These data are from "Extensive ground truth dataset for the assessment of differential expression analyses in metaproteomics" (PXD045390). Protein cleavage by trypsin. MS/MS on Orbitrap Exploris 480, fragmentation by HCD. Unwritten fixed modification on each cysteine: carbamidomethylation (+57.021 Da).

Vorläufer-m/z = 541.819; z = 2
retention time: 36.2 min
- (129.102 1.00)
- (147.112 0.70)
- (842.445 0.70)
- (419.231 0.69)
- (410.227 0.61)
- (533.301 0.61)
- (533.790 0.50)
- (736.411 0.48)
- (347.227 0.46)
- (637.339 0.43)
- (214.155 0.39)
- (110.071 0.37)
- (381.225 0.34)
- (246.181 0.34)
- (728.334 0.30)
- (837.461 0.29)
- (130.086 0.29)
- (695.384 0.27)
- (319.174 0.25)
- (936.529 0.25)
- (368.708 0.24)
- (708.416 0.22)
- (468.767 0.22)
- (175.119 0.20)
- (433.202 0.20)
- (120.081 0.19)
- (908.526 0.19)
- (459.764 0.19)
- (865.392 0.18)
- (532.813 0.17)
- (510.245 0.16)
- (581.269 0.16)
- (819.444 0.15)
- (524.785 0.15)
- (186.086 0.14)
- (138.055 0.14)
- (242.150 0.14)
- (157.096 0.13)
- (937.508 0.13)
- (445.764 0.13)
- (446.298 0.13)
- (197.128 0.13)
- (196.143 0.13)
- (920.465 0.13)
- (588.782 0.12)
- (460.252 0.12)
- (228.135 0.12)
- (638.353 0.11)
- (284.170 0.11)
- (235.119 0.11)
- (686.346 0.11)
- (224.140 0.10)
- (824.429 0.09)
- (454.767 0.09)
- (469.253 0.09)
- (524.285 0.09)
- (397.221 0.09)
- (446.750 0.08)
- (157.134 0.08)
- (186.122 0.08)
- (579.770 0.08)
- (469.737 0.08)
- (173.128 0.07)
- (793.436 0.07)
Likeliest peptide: RLETHVTVK
Confidence: 95%
Other possibilities: none
PTMs: none
Molecular formula: C47H83N15O14
Theoretical neutral mass: 1081.6244 Da
Share of listed intensity explained: 58%
Precursor neutral mass: 1081.623 Da
Stretches of unproven order: R1-H5
Fragment assignments: Imm-H 110.071; y1-H2O 129.102; y1-NH3 130.086; y1 147.112; y2 246.181; b5²⁺ 319.174; y3 347.227; b6²⁺ 368.708; b3-H2O 381.225; b7-H2O²⁺ 410.227; b7²⁺ 419.231; y4 446.298; y8-H2O²⁺ 454.767; b8-H2O²⁺ 459.764; b8-NH3²⁺ 460.252; b8²⁺ 468.767; precursor-H2O²⁺ 532.813; precursor-NH3²⁺ 533.301; b5 637.339; a6 708.416; b6 736.411; b7-H2O 819.444; b7 837.461; y8-H2O 908.526; b8 936.529